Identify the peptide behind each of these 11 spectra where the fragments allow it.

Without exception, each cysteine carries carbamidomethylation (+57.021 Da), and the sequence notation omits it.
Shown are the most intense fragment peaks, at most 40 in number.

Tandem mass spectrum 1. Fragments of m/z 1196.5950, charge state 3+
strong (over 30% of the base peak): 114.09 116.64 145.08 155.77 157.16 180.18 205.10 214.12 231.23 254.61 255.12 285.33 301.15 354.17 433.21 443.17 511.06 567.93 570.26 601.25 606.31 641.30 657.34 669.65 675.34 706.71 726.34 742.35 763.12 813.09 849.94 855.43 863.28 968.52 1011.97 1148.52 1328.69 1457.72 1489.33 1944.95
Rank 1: FGVSAAAAVVSGGGEAAAAVEEQTEFNVILTAHGDNK 90%
Elemental formula: C155H243N43O55
Mass error: +2.6 ppm
Assigned peaks:
b2 205.10
int. AAA 214.12
int. SAAA 301.15
y4 433.21
y5 570.26
y6 641.30
b8-H2O 657.34
b8 675.34
y7 742.35
y8 855.43
y9 968.52
y12 1328.69
y13 1457.72
y17 1944.95

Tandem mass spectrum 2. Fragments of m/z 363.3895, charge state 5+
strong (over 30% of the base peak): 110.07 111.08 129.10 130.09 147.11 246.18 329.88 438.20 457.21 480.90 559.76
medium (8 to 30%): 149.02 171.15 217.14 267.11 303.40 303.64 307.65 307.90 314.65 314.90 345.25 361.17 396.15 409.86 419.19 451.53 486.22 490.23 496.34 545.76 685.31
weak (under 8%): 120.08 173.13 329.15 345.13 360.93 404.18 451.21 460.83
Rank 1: HEENHRPAFHGGVVVK 99%
Elemental formula: C80H121N27O22
Mass error: -3.8 ppm
Assigned peaks:
imm. H 110.07
imm. F 120.08
y1-H2O 129.10
y1-NH3 130.09
y1 147.11
y3(2+) 173.13
y2 246.18
b2 267.11
y3 345.25
b3 396.15
b10(3+) 419.19
b11(3+) 438.20
b12(3+) 457.21
b8(2+) 486.22
b13(3+) 490.23
b9(2+) 559.76
b12(2+) 685.31

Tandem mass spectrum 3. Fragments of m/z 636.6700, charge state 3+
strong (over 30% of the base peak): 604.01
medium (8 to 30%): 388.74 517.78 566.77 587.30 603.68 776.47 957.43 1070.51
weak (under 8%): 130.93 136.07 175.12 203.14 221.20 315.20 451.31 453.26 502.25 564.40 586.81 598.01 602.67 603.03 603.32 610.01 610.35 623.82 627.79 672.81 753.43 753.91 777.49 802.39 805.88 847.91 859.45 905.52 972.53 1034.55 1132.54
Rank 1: YVIDQATPDEVLEFLR 60%
Assigned peaks:
imm. Y 136.07
y1 175.12
y6(2+) 388.74
y7(2+) 453.26
y6 776.47
y7 905.52
b10 1132.54

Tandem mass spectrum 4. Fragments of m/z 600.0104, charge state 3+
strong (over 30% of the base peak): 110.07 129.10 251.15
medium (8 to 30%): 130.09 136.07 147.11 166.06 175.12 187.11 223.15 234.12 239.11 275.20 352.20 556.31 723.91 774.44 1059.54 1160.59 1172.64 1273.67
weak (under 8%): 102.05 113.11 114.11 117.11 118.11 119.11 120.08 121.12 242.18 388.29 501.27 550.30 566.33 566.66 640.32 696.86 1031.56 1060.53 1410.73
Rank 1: LHTPLRFESTVELKK 90%
Elemental formula: C82H136N22O23
Mass error: -3.1 ppm
Assigned peaks:
imm. E 102.05
imm. H 110.07
imm. F 120.08
y1-H2O 129.10
y1-NH3 130.09
y1 147.11
a2 223.15
int. HT 239.11
int. LK 242.18
b2 251.15
y2 275.20
b3 352.20
y3 388.29
b12-H2O(2+) 696.86
y12(2+) 723.91
y13(2+) 774.44
b12 1410.73

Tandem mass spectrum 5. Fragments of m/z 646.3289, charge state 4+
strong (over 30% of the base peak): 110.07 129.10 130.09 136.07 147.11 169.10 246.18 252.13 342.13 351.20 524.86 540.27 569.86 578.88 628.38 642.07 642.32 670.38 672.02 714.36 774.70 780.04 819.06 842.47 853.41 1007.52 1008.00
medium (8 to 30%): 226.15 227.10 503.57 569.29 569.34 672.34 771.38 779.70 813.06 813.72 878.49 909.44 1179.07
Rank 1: KPEDVPVLYNHGGAYNERPAEVK 90%
Elemental formula: C115H176N32O36
Mass error: -2.3 ppm
Assigned peaks:
imm. H 110.07
y1-H2O 129.10
y1-NH3 130.09
imm. Y 136.07
y1 147.11
b3-H2O(2+) 169.10
b2 226.15
b4-NH3(2+) 227.10
y2 246.18
int. PED 342.13
b5 569.29
precursor-NH3(4+) 642.07
precursor-NH3(4+)+i 642.32
y18(3+) 672.02
y13(2+) 714.36
y14(2+) 771.38
b21(3+) 779.70
b21(3+)+i 780.04
b8 878.49
y16(2+) 909.44
y18(2+) 1007.52
y21(2+) 1179.07

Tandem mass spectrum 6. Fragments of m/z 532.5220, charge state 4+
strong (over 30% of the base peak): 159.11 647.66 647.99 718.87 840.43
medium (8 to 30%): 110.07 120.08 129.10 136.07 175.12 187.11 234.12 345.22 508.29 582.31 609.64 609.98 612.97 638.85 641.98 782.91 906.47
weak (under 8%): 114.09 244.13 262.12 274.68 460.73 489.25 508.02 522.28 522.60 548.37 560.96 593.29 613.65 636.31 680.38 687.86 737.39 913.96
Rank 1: SVNFDKCITRPETAYGLR 99%
Elemental formula: C92H147N27O29S
Mass error: +0.5 ppm
Assigned peaks:
imm. F 120.08
imm. Y 136.07
a2 159.11
y1 175.12
b2 187.11
int. NF-CO 234.12
int. DK 244.13
int. NF 262.12
y3 345.22
y4 508.29
y13(3+) 522.28
y10(2+) 582.31
y15(3+) 609.64
y15(3+)+i 609.98
y11(2+) 638.85
y16(3+) 647.66
y16(3+)+i 647.99
y12(2+) 718.87
y13(2+) 782.91
y14(2+) 840.43
y8 906.47
y15(2+) 913.96

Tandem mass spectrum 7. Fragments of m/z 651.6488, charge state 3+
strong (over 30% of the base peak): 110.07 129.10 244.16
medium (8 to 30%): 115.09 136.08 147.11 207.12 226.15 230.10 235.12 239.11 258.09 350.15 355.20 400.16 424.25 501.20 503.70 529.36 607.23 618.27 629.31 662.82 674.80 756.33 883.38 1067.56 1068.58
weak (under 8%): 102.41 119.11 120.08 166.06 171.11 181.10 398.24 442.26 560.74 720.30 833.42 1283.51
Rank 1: KTHFDPCPHDLYPTPK 90%
Elemental formula: C89H129N23O25S
Mass error: -0.3 ppm
Assigned peaks:
imm. H 110.07
imm. F 120.08
y1-H2O 129.10
imm. Y 136.08
y1 147.11
int. PH-CO 207.12
y2-H2O 226.15
int. PC-CO 230.10
int. PH 235.12
int. TH 239.11
y2 244.16
int. PC 258.09
int. PHD 350.15
int. HFD 400.16
y4-H2O 424.25
y4 442.26
int. PCPHD 607.23
b10(2+) 618.27
b5 629.31
y11(2+) 662.82
b11(2+) 674.80
b12(2+) 756.33
y9 1067.56

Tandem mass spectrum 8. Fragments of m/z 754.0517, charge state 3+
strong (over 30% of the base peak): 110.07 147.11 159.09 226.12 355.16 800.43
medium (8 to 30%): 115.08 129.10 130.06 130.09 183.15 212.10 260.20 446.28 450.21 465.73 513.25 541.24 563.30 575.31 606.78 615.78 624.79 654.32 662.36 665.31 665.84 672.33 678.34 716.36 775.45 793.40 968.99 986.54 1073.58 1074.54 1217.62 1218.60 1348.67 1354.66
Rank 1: IPNTHLVMHGSSSVPQEWLK 98%
Elemental formula: C101H158N28O29S
Mass error: -6.1 ppm
Assigned peaks:
imm. H 110.07
y1-H2O 129.10
y1-NH3 130.09
y1 147.11
imm. W 159.09
a2 183.15
int. PN 212.10
int. PQ 226.12
y2 260.20
int. PQE 355.16
y3 446.28
int. PNTH 450.21
int. PQEW 541.24
b5 563.30
y4 575.31
int. PNTHLV 662.36
b13-H2O(2+) 672.33
y19(3+) 716.36
b7 775.45
y6 800.43
y8 986.54
y9 1073.58
y11 1217.62
y12 1354.66

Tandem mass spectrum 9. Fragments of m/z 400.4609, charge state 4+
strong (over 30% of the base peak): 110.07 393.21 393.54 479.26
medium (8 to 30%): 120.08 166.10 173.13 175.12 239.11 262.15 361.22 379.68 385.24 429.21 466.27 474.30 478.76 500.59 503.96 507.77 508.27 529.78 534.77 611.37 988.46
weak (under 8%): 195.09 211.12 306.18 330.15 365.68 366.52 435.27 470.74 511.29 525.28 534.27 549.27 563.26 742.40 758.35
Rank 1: VDRYSHVMHLVSR 99%
Elemental formula: C69H111N23O19S
Mass error: -0.1 ppm
Assigned peaks:
imm. H 110.07
y1 175.12
y2 262.15
y5(2+) 306.18
y3 361.22
b6(2+) 379.68
b7(2+) 429.21
y4 474.30
y12(3+) 500.59
b4 534.27
b9(2+) 563.26
y5 611.37
y6 742.40
b6 758.35
b8 988.46

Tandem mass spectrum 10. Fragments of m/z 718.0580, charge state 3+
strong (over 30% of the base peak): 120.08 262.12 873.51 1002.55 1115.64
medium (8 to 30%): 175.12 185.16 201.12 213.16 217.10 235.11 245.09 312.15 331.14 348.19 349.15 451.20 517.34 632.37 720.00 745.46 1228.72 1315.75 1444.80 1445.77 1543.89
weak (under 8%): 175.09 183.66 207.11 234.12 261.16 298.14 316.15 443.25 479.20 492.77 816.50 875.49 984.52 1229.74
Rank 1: FNSFLVESLLEGALDTLKR 99%
Elemental formula: C98H158N24O30
Mass error: -2.5 ppm
Assigned peaks:
imm. F 120.08
y1 175.12
int. LV-CO 185.16
int. SL 201.12
int. SF-CO 207.11
int. LV 213.16
int. SF-H2O 217.10
a2 234.12
int. SF 235.11
b2-NH3 245.09
b2 262.12
int. VES 316.15
b3-H2O 331.14
int. SFL 348.19
b3 349.15
int. ESLL 443.25
b4-NH3 479.20
y9-H2O(2+) 492.77
y4 517.34
y5 632.37
y6 745.46
y7 816.50
y8 873.51
y9 1002.55
y10 1115.64
y11 1228.72
y12 1315.75
y13 1444.80

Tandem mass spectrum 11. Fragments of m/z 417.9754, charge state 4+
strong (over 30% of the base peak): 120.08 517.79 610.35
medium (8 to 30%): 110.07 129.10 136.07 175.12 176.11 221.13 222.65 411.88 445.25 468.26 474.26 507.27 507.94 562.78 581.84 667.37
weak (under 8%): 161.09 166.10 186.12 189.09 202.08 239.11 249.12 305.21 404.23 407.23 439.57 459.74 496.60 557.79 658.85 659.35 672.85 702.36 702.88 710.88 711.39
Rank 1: FTSNGKVQFSEIRR 99%
Elemental formula: C73H117N23O22
Mass error: -1.1 ppm
Assigned peaks:
imm. F 120.08
int. TS-CO 161.09
y1 175.12
int. GK 186.12
int. TS 189.09
int. SN 202.08
a2 221.13
y3(2+) 222.65
b2 249.12
y6(2+) 404.23
y10(3+) 407.23
y11(3+) 445.25
y7-NH3(2+) 459.74
y7(2+) 468.26
y12(3+) 474.26
y13(3+) 507.94
y8(2+) 517.79
y9(2+) 581.84
y10(2+) 610.35
y11-NH3(2+) 658.85
y11-NH3(2+)+i 659.35
y11(2+) 667.37
y12(2+) 710.88
y12(2+)+i 711.39

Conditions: Sample conditions: organism: Phaeodactylum tricornutum; material: cells. Digestion of the proteins employed trypsin. Run on LTQ Orbitrap Velos.